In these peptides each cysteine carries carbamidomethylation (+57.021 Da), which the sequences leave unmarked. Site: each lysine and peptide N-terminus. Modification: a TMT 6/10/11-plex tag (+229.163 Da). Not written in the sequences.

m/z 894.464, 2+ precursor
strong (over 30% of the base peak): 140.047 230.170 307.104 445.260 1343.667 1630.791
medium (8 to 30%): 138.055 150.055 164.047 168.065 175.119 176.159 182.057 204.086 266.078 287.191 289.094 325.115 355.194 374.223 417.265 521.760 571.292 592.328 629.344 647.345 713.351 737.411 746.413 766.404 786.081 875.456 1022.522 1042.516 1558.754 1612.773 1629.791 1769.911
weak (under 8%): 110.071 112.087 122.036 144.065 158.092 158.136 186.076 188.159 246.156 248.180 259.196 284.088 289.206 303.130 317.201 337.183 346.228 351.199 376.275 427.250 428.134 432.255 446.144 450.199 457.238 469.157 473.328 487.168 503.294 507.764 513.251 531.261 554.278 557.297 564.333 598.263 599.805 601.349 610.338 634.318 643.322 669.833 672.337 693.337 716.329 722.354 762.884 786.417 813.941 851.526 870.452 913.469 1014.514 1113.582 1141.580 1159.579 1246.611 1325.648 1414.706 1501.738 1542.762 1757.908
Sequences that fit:
  GSAPSHFEVGSASVAR (99%)
Modified residues: only the fixed ones
Intensity explained: 46%
Bonds covered: 15 of 15
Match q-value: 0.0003
From protein: 40S ribosomal protein S19 (NEMVEDRAFT_v1g172396, A7SN77)
Protein's organism: Nematostella vectensis
Neutral mass: 1786.913 Da
Order taken from the database: none
Assignments:
| m/z | ion |
|---|---|
| 110.071 | imm H |
| 112.087 | imm R-NH3 |
| 158.092 | y1-NH3 |
| 175.119 | y1 |
| 230.170 | cleaved tag |
| 246.156 | y2 |
| 259.196 | a1 |
| 287.191 | b1 |
| 303.130 | int. GSAS |
| 346.228 | a2 |
| 374.223 | b2 |
| 417.265 | a3 |
| 427.250 | b3-H2O |
| 432.255 | y4 |
| 445.260 | b3 |
| 503.294 | y5 |
| 521.760 | b8++ |
| 571.292 | b9++ |
| 598.263 | int. PSHFE |
| 599.805 | b10++ |
| 601.349 | a5 |
| 629.344 | b5 |
| 634.318 | b11-H2O++ |
| 643.322 | b11++ |
| 647.345 | y7 |
| 669.833 | b12-H2O++ |
| 672.337 | y13++ |
| 713.351 | b13-H2O++ |
| 722.354 | b13++ |
| 746.413 | y8 |
| 762.884 | b14-H2O++ |
| 766.404 | b6 |
| 875.456 | y9 |
| 913.469 | b7 |
| 1014.514 | a8 |
| 1022.522 | y10 |
| 1042.516 | b8 |
| 1113.582 | a9 |
| 1141.580 | b9 |
| 1159.579 | y11 |
| 1246.611 | y12 |
| 1325.648 | y13-H2O |
| 1343.667 | y13 |
| 1414.706 | y14 |
| 1501.738 | y15 |
| 1542.762 | b14 |

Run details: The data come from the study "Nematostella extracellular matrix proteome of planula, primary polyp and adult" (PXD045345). Material from Nematostella vectensis was analysed. Experimental condition: material: decellularized mesoglea (extracellular matrix). Proteins were cut into peptides with trypsin. The experiment used Q Exactive as its mass spectrometer.